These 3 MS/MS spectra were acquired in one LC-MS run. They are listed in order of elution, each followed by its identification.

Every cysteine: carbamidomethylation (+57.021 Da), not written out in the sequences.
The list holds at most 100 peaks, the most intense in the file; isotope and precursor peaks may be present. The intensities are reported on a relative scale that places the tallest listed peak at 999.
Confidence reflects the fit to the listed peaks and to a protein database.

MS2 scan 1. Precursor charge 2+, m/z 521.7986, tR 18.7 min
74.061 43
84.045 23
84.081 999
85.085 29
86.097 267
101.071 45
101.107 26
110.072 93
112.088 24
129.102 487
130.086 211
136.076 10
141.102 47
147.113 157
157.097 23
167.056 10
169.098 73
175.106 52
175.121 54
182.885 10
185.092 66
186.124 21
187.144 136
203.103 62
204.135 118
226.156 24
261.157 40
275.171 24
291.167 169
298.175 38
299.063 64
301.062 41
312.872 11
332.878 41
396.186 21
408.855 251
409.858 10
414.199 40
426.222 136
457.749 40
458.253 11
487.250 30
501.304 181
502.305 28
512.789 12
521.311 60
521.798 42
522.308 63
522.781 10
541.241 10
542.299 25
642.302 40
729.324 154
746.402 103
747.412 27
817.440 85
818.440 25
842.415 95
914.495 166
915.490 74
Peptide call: KPASGTPISGK
Estimated confidence: 99%
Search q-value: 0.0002; Taxon: Arabidopsis thaliana
Peak identities: 74.061 [immonium T]; 84.081 [immonium K-NH3]; 85.085 [immonium K-NH3 iso1]; 86.097 [immonium L/I]; 101.107 [a1]; 129.102 [y1-H2O]; 130.086 [y1-NH3]; 147.113 [y1]; 186.124 [y2-H2O]; 204.135 [y2]; 226.156 [b2]; 291.167 [y3]; 298.175 [internal-PIS]; 414.199 [internal-PASGT]; 457.749 [y10++]; 458.253 [y10++ iso1]; 501.304 [y5]; 502.305 [y5 iso1]; 512.789 [precursor-H2O++]; 521.798 [precursor++]; 542.299 [b6]; 746.402 [y8]; 747.412 [y8 iso1]; 817.440 [y9]; 818.440 [y9 iso1]; 914.495 [y10]; 915.490 [y10 iso1]

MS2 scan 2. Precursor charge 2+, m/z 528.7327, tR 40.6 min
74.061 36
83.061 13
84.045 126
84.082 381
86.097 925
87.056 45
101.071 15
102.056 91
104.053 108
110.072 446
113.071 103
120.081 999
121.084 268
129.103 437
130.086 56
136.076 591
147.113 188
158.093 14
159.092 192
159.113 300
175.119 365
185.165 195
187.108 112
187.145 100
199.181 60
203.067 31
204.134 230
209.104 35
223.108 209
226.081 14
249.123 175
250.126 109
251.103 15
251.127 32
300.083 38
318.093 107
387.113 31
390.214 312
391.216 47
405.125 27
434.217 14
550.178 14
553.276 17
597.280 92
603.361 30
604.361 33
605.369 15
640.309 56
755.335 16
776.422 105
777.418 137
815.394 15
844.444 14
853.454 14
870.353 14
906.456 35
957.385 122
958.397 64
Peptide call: VSDDSYWGK
Estimated confidence: 99%
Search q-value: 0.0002
Peak identities: 84.082 [immonium K-NH3]; 129.103 [y1-H2O]; 130.086 [y1-NH3]; 136.076 [immonium Y]; 147.113 [y1]; 159.092 [immonium W]; 159.113 [a2]; 187.108 [b2]; 204.134 [y2]; 300.083 [internal-SDD-H2O]; 318.093 [internal-SDD]; 390.214 [y3]; 391.216 [y3 iso1]; 405.125 [internal-SDDS]; 553.276 [y4]; 640.309 [y5]; 755.335 [y6]; 957.385 [y8]; 958.397 [y8 iso1]

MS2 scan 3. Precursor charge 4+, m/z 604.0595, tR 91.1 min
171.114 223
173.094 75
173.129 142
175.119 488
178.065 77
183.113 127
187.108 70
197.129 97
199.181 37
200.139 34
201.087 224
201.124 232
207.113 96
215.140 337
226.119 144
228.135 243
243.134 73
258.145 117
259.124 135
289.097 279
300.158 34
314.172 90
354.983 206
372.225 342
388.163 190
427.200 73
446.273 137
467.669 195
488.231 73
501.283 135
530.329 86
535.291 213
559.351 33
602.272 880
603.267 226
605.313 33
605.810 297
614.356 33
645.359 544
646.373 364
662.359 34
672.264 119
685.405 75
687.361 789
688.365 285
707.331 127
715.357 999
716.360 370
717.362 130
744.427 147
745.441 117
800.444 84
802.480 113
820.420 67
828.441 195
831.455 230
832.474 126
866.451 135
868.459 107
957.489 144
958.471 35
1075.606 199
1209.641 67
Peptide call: MRAENLICQVLQHLGDYPQK
Estimated confidence: 90%
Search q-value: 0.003
Peak identities: 258.145 [y2-NH3]; 372.225 [y3]; 388.163 [internal-CQV]; 488.231 [b4]; 535.291 [y4]; 602.272 [b5]; 687.361 [a6]; 688.365 [a6 iso1]; 707.331 [y6]; 715.357 [b6]; 716.360 [b6 iso1]; 717.362 [b6 iso2]; 800.444 [a7]; 820.420 [y7]; 828.441 [b7]; 957.489 [y8]

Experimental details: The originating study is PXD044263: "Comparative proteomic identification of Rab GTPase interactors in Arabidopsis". In terms of species, the sample is from Arabidopsis thaliana. Sample details: strain: Col-0; material: roots; treatment: naphthyl acetic acid; dose: 5 µM; time: 3 days after treatment (17 days growth); medium: 0.3x Murashige and Skoog, 1% sucrose, liquid; extract: anti-GFP co-immunoprecipitation of crosslinked microsomes. Proteolytic enzyme: trypsin. Recorded on Q Exactive.